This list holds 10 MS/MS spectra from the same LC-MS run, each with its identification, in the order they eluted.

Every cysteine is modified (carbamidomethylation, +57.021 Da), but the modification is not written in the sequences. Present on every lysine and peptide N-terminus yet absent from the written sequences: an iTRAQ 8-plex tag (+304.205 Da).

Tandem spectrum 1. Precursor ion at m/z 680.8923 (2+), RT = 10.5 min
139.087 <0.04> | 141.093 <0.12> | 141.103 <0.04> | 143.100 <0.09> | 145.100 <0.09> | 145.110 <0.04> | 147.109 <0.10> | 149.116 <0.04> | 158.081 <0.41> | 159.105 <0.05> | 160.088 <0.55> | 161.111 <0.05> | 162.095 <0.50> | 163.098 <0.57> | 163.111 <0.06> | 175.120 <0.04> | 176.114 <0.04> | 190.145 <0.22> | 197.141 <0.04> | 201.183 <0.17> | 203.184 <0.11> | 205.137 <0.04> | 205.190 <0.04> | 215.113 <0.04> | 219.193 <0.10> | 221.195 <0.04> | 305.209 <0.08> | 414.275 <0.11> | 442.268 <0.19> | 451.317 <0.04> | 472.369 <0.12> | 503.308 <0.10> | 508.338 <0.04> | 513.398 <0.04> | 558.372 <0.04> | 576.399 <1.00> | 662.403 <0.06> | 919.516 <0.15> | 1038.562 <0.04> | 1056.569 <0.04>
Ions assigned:
ion	m/z
y(1)	451.32
y(2)	508.34
y(6)	919.52
b(1)	442.27
a(1)	414.28
Ranking:
- HPAENGK - 0.90

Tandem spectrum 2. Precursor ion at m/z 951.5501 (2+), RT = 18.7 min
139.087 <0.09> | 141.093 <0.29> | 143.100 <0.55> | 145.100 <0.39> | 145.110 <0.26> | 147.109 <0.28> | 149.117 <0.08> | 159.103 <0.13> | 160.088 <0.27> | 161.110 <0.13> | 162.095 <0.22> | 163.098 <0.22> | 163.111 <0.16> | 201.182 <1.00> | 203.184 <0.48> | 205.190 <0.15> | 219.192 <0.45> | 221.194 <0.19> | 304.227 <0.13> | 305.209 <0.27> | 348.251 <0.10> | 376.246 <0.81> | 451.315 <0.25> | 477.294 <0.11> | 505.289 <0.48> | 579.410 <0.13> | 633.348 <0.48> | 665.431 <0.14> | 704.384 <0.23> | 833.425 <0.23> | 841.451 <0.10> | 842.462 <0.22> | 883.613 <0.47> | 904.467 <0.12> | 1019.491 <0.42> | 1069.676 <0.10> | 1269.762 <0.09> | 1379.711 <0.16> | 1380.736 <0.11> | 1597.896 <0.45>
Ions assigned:
ion	m/z
y(1)	451.32
y(2)	883.61
y(4)	1069.68
y(6)	1269.76
b(1)	376.25
b(2)	505.29
b(3)	633.35
b(4)	704.38
b(5)	833.43
b(6)	904.47
b(7)	1019.49
a(1)	348.25
a(2)	477.29
tag ion	305.21
Ranking:
- AEQAEADKK - 0.99

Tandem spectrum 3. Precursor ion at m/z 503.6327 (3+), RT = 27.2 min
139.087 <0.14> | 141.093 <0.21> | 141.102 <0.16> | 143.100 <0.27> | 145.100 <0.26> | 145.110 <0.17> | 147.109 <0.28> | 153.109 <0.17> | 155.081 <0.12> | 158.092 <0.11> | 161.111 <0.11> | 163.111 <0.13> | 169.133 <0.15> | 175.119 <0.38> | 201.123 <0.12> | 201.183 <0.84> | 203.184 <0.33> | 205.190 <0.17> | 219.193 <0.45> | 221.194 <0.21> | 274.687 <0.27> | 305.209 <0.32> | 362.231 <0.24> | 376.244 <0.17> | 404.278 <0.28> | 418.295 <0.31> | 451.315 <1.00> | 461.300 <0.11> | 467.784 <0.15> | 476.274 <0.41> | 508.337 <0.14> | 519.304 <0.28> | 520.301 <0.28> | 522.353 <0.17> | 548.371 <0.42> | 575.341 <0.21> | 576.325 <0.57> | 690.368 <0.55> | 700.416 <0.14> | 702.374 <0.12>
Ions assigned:
ion	m/z
y(1)	451.32
y(2)	548.37
y(2)(2+)	274.69
b(1)	362.23
b(2)	476.27
b(3)	575.34
b(4)	690.37
tag ion	305.21
Ranking:
- GNVDISAPK - 0.99

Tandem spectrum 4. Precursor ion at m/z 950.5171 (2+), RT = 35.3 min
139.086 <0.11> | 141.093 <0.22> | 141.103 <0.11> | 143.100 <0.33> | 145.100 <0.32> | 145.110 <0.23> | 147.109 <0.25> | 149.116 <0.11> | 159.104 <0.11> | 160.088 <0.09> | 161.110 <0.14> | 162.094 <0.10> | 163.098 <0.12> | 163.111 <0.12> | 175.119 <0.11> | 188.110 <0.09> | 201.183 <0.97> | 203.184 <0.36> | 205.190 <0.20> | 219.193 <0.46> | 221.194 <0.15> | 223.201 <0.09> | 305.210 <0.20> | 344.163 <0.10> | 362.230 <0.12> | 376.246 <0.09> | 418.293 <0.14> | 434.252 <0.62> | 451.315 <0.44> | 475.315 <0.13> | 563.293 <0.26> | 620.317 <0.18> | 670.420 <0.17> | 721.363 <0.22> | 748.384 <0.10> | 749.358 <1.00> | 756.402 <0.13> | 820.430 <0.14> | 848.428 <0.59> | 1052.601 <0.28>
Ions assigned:
ion	m/z
y(1)	451.32
y(7)	1052.60
b(1)	434.25
b(2)	563.29
b(3)	620.32
b(4)	749.36
b(5)	848.43
a(4)	721.36
a(5)	820.43
tag ion	305.21
Ranking:
- EEGEVPASAFQK - 0.99

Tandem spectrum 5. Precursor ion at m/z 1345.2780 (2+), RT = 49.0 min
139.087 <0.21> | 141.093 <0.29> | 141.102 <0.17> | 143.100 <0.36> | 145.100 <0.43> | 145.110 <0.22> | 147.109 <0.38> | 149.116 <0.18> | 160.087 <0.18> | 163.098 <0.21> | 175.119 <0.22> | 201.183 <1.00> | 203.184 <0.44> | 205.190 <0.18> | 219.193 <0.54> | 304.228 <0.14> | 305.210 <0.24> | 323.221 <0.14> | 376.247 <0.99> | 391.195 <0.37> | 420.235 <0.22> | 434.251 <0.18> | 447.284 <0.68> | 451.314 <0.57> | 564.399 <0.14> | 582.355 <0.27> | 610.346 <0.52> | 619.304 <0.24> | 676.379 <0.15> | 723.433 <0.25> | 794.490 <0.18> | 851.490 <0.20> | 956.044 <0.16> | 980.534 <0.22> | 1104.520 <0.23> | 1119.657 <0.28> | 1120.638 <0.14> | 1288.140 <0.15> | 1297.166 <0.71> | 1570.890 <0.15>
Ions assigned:
ion	m/z
y(1)	451.31
y(2)	564.40
y(4)	794.49
y(7)	1119.66
b(1)	376.25
b(2)	447.28
b(3)	610.35
b(4)	723.43
b(5)	851.49
b(6)	980.53
b(9)	1570.89
a(3)	582.36
tag ion	305.21
Ranking:
- AAYLQETGKPLDETLK - 0.99

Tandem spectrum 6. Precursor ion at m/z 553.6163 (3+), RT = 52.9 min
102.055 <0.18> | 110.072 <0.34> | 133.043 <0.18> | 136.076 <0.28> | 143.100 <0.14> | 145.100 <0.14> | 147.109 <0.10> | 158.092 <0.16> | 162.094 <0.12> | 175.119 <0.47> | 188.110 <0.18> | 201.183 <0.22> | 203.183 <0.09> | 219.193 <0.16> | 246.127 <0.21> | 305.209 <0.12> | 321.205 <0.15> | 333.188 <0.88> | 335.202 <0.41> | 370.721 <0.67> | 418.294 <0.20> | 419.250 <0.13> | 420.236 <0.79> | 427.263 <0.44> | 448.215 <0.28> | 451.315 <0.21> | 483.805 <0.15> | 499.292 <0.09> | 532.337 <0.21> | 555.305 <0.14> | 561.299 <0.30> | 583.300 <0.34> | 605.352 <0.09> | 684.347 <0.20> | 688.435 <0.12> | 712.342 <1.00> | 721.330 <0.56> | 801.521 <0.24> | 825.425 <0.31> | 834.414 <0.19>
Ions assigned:
ion	m/z
y(1)	175.12
y(3)	333.19
y(4)	448.22
y(5)	561.30
y(6)	721.33
y(7)	834.41
b(1)	420.24
b(2)	583.30
b(3)	712.34
b(4)	825.43
y(1)-NH3	158.09
a(2)	555.31
a(3)	684.35
imm E	102.06
imm C(cam)	133.04
imm Y	136.08
Ranking:
- DYELLCLDGTR - 0.99

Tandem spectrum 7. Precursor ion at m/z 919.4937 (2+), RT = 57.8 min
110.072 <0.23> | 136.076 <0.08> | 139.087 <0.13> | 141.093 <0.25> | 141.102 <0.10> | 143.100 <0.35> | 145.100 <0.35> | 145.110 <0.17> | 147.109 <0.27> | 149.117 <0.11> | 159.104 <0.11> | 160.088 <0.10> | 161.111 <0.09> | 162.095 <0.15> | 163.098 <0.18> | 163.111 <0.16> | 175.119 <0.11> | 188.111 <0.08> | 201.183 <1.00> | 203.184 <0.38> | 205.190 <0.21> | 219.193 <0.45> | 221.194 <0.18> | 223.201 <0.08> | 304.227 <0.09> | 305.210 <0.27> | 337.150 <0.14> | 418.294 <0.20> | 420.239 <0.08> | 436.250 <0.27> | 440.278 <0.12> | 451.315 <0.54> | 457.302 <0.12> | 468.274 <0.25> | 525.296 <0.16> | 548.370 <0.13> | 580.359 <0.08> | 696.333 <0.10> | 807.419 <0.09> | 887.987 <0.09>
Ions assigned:
ion	m/z
y(1)	451.32
b(1)	468.27
b(2)	525.30
a(1)	440.28
imm Y	136.08
Ranking:
- YGPFVADFADK - 0.90

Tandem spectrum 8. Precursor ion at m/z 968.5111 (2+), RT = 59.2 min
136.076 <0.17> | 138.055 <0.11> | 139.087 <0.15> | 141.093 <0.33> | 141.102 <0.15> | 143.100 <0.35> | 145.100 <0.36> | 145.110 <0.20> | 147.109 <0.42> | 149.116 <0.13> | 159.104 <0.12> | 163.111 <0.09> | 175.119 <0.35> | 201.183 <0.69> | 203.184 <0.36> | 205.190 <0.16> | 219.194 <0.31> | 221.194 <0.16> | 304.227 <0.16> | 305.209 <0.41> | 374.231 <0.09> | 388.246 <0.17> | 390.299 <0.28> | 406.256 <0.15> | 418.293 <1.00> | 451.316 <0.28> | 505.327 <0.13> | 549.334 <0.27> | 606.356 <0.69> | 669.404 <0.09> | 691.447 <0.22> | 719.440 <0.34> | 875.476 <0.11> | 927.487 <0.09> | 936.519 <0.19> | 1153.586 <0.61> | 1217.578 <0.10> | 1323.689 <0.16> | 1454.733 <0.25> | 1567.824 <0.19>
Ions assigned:
ion	m/z
y(1)	175.12
y(10)	1217.58
b(1)	418.29
b(2)	549.33
b(3)	606.36
b(4)	719.44
y(6)-CH4SO	669.40
y(8)-CH4SO	927.49
y(10)-CH4SO	1153.59
y(12)-CH4SO	1323.69
y(13)-CH4SO	1454.73
a(1)	390.30
a(4)	691.45
tag ion	305.21
Ranking:
- IMGIPEEEQM(+15.99)GLLR - 0.90

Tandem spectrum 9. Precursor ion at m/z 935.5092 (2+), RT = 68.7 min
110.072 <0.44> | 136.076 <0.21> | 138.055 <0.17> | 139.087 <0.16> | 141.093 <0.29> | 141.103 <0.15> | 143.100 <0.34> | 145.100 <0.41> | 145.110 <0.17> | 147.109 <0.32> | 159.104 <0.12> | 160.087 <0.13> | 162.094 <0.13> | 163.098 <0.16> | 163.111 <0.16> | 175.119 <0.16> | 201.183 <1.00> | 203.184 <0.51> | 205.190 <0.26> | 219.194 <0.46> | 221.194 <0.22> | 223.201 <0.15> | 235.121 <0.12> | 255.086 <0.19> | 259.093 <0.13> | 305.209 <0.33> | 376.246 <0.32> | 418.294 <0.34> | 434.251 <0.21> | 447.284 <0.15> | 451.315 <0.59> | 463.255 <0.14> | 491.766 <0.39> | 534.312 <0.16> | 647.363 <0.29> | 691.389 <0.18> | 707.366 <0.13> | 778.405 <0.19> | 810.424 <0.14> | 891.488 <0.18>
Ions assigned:
ion	m/z
y(1)	451.32
b(1)	418.29
b(3)	647.36
b(4)	810.42
imm Y	136.08
Ranking:
- LNDYIFSFDK - 0.90

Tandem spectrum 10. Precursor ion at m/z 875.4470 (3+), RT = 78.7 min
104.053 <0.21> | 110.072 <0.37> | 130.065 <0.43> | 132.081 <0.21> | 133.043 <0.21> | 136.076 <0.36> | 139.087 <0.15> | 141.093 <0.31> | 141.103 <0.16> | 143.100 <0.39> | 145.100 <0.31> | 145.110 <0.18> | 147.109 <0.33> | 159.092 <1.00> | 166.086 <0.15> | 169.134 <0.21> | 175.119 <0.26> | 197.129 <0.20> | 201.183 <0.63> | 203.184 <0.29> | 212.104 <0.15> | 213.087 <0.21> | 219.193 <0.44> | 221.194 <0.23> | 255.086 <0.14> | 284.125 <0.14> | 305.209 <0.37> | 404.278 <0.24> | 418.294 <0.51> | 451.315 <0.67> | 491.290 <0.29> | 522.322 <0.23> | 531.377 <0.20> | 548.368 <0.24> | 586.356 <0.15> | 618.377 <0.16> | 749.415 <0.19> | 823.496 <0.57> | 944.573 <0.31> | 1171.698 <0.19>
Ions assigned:
ion	m/z
y(1)	451.32
b(1)	404.28
b(3)	618.38
b(4)	749.42
imm M	104.05
imm C(cam)	133.04
Ranking:
- VVDMFGCCLPVCAVNFK - 0.90

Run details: The biological material was derived from Homo sapiens. Proteolytic enzyme: trypsin. The mass spectrometer used for acquisition was Q Exactive.